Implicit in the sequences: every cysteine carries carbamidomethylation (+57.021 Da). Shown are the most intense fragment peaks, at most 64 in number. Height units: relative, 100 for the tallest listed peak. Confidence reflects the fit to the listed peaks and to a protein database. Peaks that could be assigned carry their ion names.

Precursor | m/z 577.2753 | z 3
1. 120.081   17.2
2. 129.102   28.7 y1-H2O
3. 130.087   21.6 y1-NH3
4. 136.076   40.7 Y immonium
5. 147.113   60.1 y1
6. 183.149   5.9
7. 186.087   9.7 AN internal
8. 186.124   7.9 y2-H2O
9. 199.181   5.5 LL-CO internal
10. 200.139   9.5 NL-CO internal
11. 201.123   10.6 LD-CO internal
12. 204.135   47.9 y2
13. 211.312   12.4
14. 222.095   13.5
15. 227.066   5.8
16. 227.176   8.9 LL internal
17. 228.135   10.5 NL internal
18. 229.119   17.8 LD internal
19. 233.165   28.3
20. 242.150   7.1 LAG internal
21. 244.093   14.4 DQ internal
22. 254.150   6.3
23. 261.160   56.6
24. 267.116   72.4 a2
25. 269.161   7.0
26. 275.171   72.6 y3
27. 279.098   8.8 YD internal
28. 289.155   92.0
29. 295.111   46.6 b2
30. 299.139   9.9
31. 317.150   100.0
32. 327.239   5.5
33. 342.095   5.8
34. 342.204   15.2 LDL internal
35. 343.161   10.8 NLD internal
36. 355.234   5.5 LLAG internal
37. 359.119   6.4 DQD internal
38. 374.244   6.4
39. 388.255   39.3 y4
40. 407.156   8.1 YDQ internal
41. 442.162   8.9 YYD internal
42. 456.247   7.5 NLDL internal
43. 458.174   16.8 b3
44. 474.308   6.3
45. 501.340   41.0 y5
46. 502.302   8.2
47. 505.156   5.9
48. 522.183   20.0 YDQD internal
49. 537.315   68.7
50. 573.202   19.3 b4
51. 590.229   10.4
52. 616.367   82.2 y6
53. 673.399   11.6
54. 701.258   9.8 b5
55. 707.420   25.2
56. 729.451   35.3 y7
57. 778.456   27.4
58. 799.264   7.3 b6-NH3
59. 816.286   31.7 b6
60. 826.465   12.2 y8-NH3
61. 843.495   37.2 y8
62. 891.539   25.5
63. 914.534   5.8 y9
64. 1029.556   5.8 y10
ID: MYYDQDANLDLLAGK - 99%
Mods: none | Chemical formula: C76H116N18O26S | Calculated mass: 1728.8029 Da | Error: +0.7 ppm | Bond coverage: 13 of 14 | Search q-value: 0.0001 | From protein: Ketol-acid reductoisomerase (NADP(+)) (ilvC, P29107) | Location: 4-18 | Protein's organism: Synechocystis sp. | Observed mass: 1728.804 Da

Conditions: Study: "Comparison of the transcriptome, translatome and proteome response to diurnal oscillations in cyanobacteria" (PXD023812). The sample was sourced from Synechocystis sp. PCC 6803 substr. GT-I. Experimental condition: strain: PCC 6803 substrain GT-I; material: cells; medium: BG-11; setting: turbidostat photobioreactor, artificial day-night light regime, 7% CO2. Peptides were generated by digestion with trypsin. Fragmentation by HCD; spectra measured on Q Exactive HF.